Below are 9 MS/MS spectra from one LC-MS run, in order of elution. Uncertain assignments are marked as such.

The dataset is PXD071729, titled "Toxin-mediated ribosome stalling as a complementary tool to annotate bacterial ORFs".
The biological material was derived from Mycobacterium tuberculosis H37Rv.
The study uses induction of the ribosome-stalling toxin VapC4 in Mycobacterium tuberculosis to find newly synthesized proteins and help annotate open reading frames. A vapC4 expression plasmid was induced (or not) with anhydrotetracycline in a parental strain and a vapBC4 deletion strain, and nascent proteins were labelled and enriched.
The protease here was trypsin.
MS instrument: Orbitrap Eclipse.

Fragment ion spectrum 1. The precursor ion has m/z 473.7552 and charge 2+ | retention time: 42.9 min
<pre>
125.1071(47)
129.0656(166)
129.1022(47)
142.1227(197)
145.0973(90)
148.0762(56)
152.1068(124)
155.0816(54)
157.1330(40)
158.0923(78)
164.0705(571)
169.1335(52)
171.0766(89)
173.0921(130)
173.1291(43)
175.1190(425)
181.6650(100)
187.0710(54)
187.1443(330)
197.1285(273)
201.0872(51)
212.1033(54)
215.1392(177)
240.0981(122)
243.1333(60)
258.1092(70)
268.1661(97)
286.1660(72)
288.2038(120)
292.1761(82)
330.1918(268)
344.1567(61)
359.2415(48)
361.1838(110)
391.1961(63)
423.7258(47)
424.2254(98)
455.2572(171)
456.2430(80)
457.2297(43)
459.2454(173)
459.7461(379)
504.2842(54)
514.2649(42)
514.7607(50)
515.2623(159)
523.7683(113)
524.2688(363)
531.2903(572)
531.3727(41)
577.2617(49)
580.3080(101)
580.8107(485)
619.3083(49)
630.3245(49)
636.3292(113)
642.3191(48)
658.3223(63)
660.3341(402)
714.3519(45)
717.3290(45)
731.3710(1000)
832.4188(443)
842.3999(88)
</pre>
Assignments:
175.1190 → y1 +R
361.1838 → y3 +GE
531.2903 → y5 +GL
660.3341 → y6 +E
731.3710 → y7 +A
832.4188 → y8 +T
215.1392 → b2 +LT
158.0923 → y1-NH3
344.1567 → y3-NH3
514.2649 → y5-NH3
642.3191 → y6-H2O
197.1285 → b2-H2O
268.1661 → b3-H2O
187.1443 → a2
145.0973 → int TA-CO
155.0816 → int TA-H2O
173.0921 → int TA
187.0710 → int EG
201.0872 → int AE
240.0981 → int AEG-H2O
258.1092 → int AEG
Candidate sequences:
1. LTAEGLGER with an M+1 precursor | 0.99

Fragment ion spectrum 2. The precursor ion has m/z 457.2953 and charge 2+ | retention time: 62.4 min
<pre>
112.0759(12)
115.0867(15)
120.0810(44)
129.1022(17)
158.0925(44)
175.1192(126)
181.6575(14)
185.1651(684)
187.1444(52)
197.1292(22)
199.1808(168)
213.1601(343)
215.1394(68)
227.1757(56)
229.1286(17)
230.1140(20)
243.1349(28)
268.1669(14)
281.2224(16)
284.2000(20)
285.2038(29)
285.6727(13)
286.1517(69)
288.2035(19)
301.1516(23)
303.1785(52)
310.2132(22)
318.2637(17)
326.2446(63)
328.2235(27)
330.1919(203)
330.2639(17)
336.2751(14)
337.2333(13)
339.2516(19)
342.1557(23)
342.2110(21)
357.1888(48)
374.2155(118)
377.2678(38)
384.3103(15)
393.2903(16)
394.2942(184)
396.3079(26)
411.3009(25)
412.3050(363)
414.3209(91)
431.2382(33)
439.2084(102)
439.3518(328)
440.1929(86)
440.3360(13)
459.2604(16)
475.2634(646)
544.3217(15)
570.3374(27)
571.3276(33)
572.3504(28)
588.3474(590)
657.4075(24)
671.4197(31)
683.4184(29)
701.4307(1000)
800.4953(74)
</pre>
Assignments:
175.1192 → y1 +R
588.3474 → y4 +EIK[+43.0058]
701.4307 → y5 +I
800.4953 → y6 +V
213.1601 → b2 +IV
326.2446 → b3 +I
158.0925 → y1-NH3
570.3374 → y4-H2O
285.6727 → y4-H2O²⁺
683.4184 → y5-H2O
342.2110 → y5-H2O²⁺
185.1651 → a2
215.1394 → int IE-CO
243.1349 → int IE
Candidate sequences:
1. IVIEIK[+43.0058]R | 0.85

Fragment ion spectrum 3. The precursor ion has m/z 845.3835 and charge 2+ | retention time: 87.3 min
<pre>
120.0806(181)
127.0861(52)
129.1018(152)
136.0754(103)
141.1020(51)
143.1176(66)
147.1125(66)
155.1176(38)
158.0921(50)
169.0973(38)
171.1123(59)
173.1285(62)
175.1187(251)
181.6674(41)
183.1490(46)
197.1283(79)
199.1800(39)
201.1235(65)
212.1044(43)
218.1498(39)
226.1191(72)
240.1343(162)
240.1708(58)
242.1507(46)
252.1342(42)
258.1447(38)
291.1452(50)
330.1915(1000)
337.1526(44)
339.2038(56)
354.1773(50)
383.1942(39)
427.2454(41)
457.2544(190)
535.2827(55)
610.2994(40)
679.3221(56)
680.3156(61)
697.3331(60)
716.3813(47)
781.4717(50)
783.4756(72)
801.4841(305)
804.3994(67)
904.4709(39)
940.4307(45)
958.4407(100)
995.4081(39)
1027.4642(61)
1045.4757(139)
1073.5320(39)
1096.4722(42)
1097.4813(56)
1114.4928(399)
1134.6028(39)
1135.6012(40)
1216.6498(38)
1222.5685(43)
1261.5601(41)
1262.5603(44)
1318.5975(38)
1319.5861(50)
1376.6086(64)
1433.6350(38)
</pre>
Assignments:
175.1187 → y1 +R
610.2994 → y6
697.3331 → y7 +S
958.4407 → y10 +GGF
1045.4757 → y11 +S
1114.4928 → y12 +S[-18.0106]
1261.5601 → y13 +F
1318.5975 → y14 +G
258.1447 → b3 +GSL
158.0921 → y1-NH3
679.3221 → y7-H2O
940.4307 → y10-H2O
1027.4642 → y11-H2O
1096.4722 → y12-H2O
1097.4813 → y12-NH3
240.1343 → b3-H2O
354.1773 → b5-H2O
120.0806 → immonium F
1262.5603 → y13 M+1
Candidate sequences:
1. GSLGGGFS[-18.0106]SGGFSGGSFSR | 0.85

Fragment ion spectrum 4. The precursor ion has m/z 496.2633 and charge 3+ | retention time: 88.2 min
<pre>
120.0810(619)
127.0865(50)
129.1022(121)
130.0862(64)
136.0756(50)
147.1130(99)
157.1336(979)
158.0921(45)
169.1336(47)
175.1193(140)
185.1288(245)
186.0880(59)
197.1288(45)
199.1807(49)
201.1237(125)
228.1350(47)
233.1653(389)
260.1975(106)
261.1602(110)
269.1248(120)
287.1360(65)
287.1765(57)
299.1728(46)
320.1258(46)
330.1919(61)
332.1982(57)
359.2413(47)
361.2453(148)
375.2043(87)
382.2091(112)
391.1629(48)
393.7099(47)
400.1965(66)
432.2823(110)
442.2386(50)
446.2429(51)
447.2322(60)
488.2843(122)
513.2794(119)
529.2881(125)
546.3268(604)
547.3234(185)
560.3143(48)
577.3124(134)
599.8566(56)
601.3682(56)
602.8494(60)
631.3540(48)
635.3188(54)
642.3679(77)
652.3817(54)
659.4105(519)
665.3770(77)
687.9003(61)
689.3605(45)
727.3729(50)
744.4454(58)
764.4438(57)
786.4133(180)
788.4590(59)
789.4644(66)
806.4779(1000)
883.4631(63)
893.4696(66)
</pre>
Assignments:
175.1193 → y1 +R
447.2322 → y4 +NSA
560.3143 → y5 +I
689.3605 → y6 +E
786.4133 → y7 +P
393.7099 → y7²⁺
883.4631 → y8 +P
442.2386 → y8²⁺
158.0921 → y1-NH3
120.0810 → immonium F
Candidate sequences:
1. VDFGALPPEINSAR with an M+1 precursor | 0.90

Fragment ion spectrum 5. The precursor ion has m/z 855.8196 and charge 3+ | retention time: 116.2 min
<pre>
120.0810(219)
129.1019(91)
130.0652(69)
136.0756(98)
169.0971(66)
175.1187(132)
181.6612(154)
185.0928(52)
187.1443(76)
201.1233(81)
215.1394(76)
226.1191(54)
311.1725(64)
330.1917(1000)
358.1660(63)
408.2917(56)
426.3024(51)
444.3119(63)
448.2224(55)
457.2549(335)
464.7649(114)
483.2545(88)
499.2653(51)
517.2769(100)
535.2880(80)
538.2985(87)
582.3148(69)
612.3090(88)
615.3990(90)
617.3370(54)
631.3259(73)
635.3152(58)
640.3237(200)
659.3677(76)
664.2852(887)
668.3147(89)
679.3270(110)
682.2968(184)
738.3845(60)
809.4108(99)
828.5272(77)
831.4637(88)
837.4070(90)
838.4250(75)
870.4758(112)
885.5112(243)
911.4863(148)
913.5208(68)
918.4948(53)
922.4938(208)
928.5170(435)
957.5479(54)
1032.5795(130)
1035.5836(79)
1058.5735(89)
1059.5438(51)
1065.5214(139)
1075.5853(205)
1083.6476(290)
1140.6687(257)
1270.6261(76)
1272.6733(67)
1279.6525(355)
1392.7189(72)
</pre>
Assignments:
175.1187 → y1 +R
828.5272 → y8
1083.6476 → y11 +PSA
1140.6687 → y12 +G
311.1725 → b4-H2O
129.1019 → a2
Candidate sequences:
1. GVTAQAATLAAGVEAIGPSAASVAVILR with an M+1 precursor | 0.55

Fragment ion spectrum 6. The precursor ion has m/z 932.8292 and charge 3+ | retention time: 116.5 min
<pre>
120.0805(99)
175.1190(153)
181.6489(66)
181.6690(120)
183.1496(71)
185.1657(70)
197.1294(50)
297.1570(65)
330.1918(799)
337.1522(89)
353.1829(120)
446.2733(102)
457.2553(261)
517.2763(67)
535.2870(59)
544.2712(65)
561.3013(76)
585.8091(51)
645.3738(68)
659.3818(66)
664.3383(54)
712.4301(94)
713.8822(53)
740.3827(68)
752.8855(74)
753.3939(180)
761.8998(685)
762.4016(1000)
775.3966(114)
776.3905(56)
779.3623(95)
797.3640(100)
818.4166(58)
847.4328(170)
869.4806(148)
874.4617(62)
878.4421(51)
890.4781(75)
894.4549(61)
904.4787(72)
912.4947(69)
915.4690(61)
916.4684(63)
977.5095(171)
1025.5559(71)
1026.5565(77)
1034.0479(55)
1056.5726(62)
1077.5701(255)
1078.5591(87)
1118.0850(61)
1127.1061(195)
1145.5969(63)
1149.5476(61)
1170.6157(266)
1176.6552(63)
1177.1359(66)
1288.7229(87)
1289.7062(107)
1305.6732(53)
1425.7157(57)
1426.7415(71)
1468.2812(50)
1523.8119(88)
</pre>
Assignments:
175.1190 → y1 +R
446.2733 → y4 +TVA
561.3013 → y5 +D
775.3966 → y7 +VD
874.4617 → y8 +V
1170.6157 → y11 +PAQ
585.8091 → y11²⁺
1425.7157 → y14 +PGT
761.8998 → y15²⁺ +P
544.2712 → b5
752.8855 → y15-H2O²⁺
753.3939 → y15-NH3²⁺
1118.0850 → y22-NH3²⁺
912.4947 → b9-H2O
1025.5559 → b10-H2O
297.1570 → int PAQ
353.1829 → int PPGT
120.0805 → immonium F
762.4016 → y15²⁺ M+1
1026.5565 → b10-H2O M+1
Candidate sequences:
1. GPEFLIATTIMVPPGTPAQVVDDTVAR with an M+1 precursor | 0.90

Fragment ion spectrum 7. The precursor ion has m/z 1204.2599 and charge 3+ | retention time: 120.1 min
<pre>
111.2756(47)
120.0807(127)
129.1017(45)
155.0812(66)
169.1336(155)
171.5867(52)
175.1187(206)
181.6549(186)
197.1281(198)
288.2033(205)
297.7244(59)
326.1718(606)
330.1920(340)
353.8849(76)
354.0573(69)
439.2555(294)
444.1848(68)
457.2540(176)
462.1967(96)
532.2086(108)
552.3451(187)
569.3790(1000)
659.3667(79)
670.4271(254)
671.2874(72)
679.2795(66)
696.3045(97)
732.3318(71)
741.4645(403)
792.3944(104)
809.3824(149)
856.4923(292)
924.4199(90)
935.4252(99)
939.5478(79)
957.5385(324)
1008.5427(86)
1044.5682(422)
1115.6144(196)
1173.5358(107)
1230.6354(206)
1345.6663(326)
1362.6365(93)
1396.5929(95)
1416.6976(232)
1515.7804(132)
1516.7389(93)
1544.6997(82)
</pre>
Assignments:
175.1187 → y1 +R
288.2033 → y2 +I
569.3790 → y5 +PAI
670.4271 → y6 +T
741.4645 → y7 +A
856.4923 → y8 +D
957.5385 → y9 +T
1044.5682 → y10 +S
1115.6144 → y11 +A
1230.6354 → y12 +D
1345.6663 → y13 +D
1416.6976 → y14 +A
1515.7804 → y15 +V
462.1967 → b4
696.3045 → b6 +SF
809.3824 → b7 +L
924.4199 → b8 +D
1396.5929 → b12
552.3451 → y5-NH3
444.1848 → b4-H2O
532.2086 → b5-NH3
679.2795 → b6-NH3
169.1336 → int PV-CO
197.1281 → int PV
326.1718 → int PVE
439.2555 → int PVEI
120.0807 → immonium F
Candidate sequences:
1. QAFDSFLDQQTDFPVEIIVADDASTDATPAIIR with an M+1 precursor | 0.99

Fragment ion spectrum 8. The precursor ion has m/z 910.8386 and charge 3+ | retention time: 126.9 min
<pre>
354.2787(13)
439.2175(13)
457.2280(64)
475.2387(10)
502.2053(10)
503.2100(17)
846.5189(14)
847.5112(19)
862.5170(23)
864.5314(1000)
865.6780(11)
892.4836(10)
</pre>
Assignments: nothing assigned
Candidate sequences: unknown

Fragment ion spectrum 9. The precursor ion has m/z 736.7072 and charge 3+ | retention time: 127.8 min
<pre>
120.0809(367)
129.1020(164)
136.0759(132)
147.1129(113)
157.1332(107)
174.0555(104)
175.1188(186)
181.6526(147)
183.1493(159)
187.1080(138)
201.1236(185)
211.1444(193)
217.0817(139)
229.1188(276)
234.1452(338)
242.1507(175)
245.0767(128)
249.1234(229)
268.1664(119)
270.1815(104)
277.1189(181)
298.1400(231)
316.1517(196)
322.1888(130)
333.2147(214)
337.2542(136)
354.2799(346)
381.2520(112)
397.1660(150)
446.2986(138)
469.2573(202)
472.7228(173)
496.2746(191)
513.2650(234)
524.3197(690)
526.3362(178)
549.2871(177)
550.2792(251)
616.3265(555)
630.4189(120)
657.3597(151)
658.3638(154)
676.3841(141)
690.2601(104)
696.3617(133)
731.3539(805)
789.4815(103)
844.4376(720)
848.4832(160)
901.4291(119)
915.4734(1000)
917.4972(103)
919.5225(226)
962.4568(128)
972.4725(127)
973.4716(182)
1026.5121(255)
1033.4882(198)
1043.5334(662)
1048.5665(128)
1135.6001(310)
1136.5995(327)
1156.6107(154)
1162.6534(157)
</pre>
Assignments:
175.1188 → y1 +R
322.1888 → y2 +F
469.2573 → y3 +F
616.3265 → y4 +F
731.3539 → y5 +D
844.4376 → y6 +L
915.4734 → y7 +A
1043.5334 → y8 +Q
1156.6107 → y9 +I
229.1188 → b2 +ID
316.1517 → b3 +S
1026.5121 → y8-NH3
513.2650 → y8-H2O²⁺
298.1400 → b3-H2O
962.4568 → b9-H2O
1033.4882 → b10-H2O
201.1236 → a2
242.1507 → int IQ
120.0809 → immonium F
136.0759 → immonium Y
Candidate sequences:
1. IDSLYEGTTAIQALDFFFR with an M+1 precursor | 0.99